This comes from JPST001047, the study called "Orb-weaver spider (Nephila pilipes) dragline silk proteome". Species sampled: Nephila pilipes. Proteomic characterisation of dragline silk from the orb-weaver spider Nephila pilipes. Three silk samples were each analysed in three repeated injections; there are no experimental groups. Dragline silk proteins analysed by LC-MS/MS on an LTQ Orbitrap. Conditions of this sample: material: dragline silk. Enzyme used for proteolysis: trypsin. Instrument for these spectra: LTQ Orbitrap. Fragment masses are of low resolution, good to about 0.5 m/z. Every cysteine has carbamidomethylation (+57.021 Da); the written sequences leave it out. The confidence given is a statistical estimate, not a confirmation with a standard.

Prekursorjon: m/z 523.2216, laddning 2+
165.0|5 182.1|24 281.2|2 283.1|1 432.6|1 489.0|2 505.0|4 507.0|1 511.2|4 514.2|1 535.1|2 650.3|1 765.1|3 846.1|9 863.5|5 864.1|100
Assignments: 182.1: y1 +Y, 281.2: y2 +V, 511.2: y4 +DD, 535.1: b4, 650.3: b5 +D, 765.1: b6 +D, 864.1: b7 +V, 165.0: y1-NH3, 846.1: b7-H2O
Putative peptide: EEYIDDVY - 99%
Mods: none
Calculated mass: 1044.4288 Da
Intensity explained: 90%
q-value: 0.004
Protein's organism: Nephila pilipes
Order not fixed by the main ion series: E1-I4